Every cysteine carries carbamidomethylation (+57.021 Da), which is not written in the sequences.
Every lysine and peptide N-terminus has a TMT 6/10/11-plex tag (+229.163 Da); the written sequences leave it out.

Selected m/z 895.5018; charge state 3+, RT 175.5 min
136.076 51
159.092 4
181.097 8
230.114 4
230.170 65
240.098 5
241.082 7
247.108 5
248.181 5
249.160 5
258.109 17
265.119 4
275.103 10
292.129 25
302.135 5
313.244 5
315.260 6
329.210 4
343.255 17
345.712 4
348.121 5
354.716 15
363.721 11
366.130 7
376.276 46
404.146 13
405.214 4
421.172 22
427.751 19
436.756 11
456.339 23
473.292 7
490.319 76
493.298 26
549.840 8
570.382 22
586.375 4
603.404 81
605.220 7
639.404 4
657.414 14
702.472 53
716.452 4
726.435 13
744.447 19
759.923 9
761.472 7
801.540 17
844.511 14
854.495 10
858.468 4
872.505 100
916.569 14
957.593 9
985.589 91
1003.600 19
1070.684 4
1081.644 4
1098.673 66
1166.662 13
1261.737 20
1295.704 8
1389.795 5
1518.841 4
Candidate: LINSSQLLYQEYSDVVLNK
Confidence: 99%
Modifications: only the fixed ones
Molecular formula: C116[13C]8H200N26[15N]2O37
Share of listed intensity explained: 86%
Precursor neutral mass: 2683.484 Da
Order taken from the database: none
Ions assigned:
136.076 51 immonium Y
159.092 4 unassigned
181.097 8 unassigned
230.114 4 QE-CO internal
230.170 65 tag ion
240.098 5 QE-H2O internal
241.082 7 unassigned
247.108 5 unassigned
248.181 5 unassigned
249.160 5 unassigned
258.109 17 QE internal
265.119 4 unassigned
275.103 10 unassigned
292.129 25 YQ internal
302.135 5 SDV internal
313.244 5 unassigned
315.260 6 a1
329.210 4 unassigned
343.255 17 b1
345.712 4 unassigned
348.121 5 YSD-H2O internal
354.716 15 unassigned
363.721 11 unassigned
366.130 7 YSD internal
376.276 46 y1
404.146 13 unassigned
405.214 4 LYQ internal
421.172 22 YQE internal
427.751 19 unassigned
436.756 11 unassigned
456.339 23 b2
473.292 7 y2-NH3
490.319 76 y2
493.298 26 y7-H2O 2+
549.840 8 unassigned
570.382 22 b3
586.375 4 y3-NH3
603.404 81 y3
605.220 7 unassigned
639.404 4 b4-H2O
657.414 14 b4
702.472 53 y4
716.452 4 a5
726.435 13 b5-H2O
744.447 19 b5
759.923 9 unassigned
761.472 7 unassigned
801.540 17 y5
844.511 14 a6
854.495 10 b6-H2O
858.468 4 unassigned
872.505 100 b6
916.569 14 y6
957.593 9 a7
985.589 91 b7
1003.600 19 y7
1070.684 4 a8
1081.644 4 b8-NH3
1098.673 66 b8
1166.662 13 y8
1261.737 20 b9
1295.704 8 y9
1389.795 5 b10
1518.841 4 b11

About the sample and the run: This sample is of Homo sapiens origin. Proteogenomic study of lung adenocarcinoma in never-smokers lacking EGFR and ALK alterations, integrating genome, transcriptome and TMT-based proteome and phosphoproteome of tumors and adjacent normal tissue. Tumors were classified into proliferation, immune, angiogenesis and metabolism subgroups with distinct outcomes. Each run is one high-pH fraction of a TMT 10-plex set mixing several patients' samples. Recorded for this sample: material: lung tissue; clinical group: never-smoker lung adenocarcinoma without EGFR or ALK alteration; extract: tryptic peptides, high-pH reversed-phase fraction, global proteome; fraction: 11. Protease: trypsin. Instrument used: Q Exactive. Fragmentation used: HCD.